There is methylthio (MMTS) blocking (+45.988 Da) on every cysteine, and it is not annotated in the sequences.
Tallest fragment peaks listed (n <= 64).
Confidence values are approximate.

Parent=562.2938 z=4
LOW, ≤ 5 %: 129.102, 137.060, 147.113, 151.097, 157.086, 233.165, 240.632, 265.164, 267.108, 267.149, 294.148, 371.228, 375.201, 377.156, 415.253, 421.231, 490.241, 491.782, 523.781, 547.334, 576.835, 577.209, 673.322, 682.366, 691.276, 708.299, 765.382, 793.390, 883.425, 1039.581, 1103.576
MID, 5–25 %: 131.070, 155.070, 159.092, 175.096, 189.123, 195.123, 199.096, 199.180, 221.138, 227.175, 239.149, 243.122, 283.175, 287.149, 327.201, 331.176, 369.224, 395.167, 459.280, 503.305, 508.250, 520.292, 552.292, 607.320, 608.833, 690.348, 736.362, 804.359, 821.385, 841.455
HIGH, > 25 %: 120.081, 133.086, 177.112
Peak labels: 120.081 imm. F | 129.102 y1-H2O | 147.113 y1 | 267.108 b2 | 294.148 y2 | 377.156 b3-H2O | 395.167 b3 | 490.241 b4-H2O | 491.782 y9-CH4SO++ | 508.250 b4 | 520.292 y10-CH4SO++ | 523.781 y9++ | 552.292 y10++ | 576.835 y11-CH4SO++ | 607.320 b5 | 608.833 y11++ | 682.366 y12++ | 736.362 b6 | 765.382 y6 | 883.425 b7 | 1039.581 y10-CH4SO | 1103.576 y10
Rank 1: EHQIVEFFLGPALKDEVM[+15.9949]K
Conf.: 0.99
Could also be: none found
Molecular formula: C103H160N24O30S; Calculated monoisotopic mass: 2245.1453 Da; Share of listed intensity explained: 27%; Bond coverage: 12 of 18; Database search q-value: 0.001; Measured neutral mass: 2245.146 Da

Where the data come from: Sampled organism(s): Marchantia polymorpha. For digestion, trypsin was used. Data were collected with HCD fragmentation on Orbitrap Exploris 480.